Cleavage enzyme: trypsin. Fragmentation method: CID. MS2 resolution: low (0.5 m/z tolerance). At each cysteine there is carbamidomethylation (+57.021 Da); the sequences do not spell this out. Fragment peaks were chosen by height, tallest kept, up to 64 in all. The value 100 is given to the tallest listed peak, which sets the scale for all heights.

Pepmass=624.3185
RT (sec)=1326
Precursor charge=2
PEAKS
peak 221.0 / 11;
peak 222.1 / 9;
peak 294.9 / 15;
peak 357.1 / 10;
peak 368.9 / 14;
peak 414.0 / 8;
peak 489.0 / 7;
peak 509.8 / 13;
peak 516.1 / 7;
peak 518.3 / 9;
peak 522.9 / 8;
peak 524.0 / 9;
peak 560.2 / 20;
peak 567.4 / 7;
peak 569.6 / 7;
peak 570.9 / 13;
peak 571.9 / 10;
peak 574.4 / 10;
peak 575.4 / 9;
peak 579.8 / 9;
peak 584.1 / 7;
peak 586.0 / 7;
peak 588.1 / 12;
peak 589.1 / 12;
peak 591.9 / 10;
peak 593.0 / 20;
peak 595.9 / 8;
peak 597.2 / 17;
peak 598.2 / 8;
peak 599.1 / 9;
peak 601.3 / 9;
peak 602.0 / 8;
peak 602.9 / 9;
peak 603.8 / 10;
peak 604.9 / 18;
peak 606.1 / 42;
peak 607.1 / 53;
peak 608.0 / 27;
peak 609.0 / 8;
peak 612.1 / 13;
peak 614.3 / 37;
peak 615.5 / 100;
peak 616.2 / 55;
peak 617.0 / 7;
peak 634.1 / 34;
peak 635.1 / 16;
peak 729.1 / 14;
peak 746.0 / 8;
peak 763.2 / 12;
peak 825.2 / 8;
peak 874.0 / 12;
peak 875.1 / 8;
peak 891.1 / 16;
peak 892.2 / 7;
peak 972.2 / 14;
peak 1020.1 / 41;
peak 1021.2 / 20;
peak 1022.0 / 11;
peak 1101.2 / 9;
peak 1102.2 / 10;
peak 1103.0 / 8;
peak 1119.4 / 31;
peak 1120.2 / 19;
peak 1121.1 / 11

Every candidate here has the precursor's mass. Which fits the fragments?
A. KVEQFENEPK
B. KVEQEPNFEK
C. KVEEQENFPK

Best fit: B

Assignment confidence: high, 99%
Peak identities:
- parent-18^2, 615.5
- y8, 1020.1
- b5, 614.3
- y5, 634.1
- y9, 1119.4
- y9^2, 560.2
- y8 M+1, 1021.2
- y9 M+1, 1120.2
- b5-17, 597.2
- y7, 891.1
- y5 M+1, 635.1
- b8, 972.2
- y6, 763.2
- b3, 357.1
- b9, 1101.2
- b7, 825.2
- b5-17 M+1, 598.2
- b5-18, 595.9
- y6-17, 746.0
- a5, 586.0
- y7 M+1, 892.2